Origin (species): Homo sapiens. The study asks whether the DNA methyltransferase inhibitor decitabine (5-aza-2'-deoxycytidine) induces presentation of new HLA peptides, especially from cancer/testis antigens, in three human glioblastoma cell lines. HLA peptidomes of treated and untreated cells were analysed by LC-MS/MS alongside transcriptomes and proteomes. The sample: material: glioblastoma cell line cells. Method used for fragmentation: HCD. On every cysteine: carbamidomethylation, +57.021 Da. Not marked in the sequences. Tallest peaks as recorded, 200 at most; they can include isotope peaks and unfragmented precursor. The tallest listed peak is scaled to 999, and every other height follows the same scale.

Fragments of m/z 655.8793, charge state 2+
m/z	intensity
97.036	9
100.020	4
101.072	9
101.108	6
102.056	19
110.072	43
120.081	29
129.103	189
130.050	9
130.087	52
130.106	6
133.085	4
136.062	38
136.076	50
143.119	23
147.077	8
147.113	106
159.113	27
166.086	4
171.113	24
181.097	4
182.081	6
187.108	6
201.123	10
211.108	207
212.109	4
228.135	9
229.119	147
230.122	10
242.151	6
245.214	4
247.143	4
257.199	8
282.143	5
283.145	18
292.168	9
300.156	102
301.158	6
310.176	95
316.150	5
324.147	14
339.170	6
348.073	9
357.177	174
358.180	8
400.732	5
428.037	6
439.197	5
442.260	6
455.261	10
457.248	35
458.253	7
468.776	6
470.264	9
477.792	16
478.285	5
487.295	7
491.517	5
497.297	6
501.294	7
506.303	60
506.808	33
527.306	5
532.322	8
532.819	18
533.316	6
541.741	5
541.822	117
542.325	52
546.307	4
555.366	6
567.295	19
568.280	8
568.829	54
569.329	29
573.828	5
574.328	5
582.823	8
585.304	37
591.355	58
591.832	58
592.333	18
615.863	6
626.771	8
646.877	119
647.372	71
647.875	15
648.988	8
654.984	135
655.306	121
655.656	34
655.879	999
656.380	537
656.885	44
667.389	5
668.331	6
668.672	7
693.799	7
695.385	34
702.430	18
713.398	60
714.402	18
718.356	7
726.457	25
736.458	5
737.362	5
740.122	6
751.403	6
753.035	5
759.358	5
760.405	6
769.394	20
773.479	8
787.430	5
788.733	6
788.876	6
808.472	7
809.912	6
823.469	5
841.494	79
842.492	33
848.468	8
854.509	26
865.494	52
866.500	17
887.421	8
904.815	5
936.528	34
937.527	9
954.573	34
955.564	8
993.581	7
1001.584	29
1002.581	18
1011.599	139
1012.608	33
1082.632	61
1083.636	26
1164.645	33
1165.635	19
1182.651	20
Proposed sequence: (+42.01)-SVAGLKKQFYK (high, 99%)
PTMs: acetylation on the N-terminus; Formula: C62H99N15O16; Calculated monoisotopic mass: 1309.7394 Da; Mass error: +3.5 ppm; Cleavages seen: 10 of 10; Protein match: Endophilin-A2 (SH3GL1, Q99961); Protein positions: 2-12; Protein's organism: Homo sapiens; Observed mass: 1309.744 Da
Fragment annotation: 655.879 = prec^2, 656.380 = prec^2 M+1, 211.108 = b2-H2O, 129.103 = y1-H2O, 357.177 = b4, 229.119 = b2, 1011.599 = y8, 646.877 = prec-H2O^2, 541.822 = y9^2, 147.113 = y1, 300.156 = b3, 310.176 = y2, 841.494 = y6, 647.372 = prec-H2O^2 M+1, 1082.632 = y9, 713.398 = y5, 506.303 = y8^2, 591.355 = y10^2, 130.087 = y1-NH3, 542.325 = y9^2 M+1, 136.076 = imm Y, 656.885 = prec^2 M+2, 585.304 = y4, 457.248 = y3, 954.573 = y7, 842.492 = y6 M+1, 1012.608 = y8 M+1, 1164.645 = b10, 506.808 = y8^2 M+1, 1001.584 = b9, 120.081 = imm F, 854.509 = b8, 1083.636 = y9 M+1, 726.457 = b7, 171.113 = int. VA, 143.119 = int. VA-CO, 102.056 = a1, 567.295 = y4-H2O, 714.402 = y5 M+1, 1002.581 = b9 M+1, 477.792 = y7^2, 647.875 = prec-H2O^2 M+2, 201.123 = a2, 230.122 = b2 M+1, 470.264 = b5, 292.168 = y2-H2O, 228.135 = int. VAG, 130.050 = b1, 101.072 = imm Q, 568.280 = y4-NH3, 582.823 = b10^2, 358.180 = b4 M+1, 257.199 = int. KK, 532.322 = int. KKQF, 501.294 = b9^2, 458.253 = y3 M+1, 242.151 = int. AGL, 101.108 = imm K, 339.170 = b4-H2O, 301.158 = b3 M+1, 130.106 = y1-H2O M+1, 439.197 = int. QFY, 282.143 = b3-H2O, 212.109 = b2-H2O M+1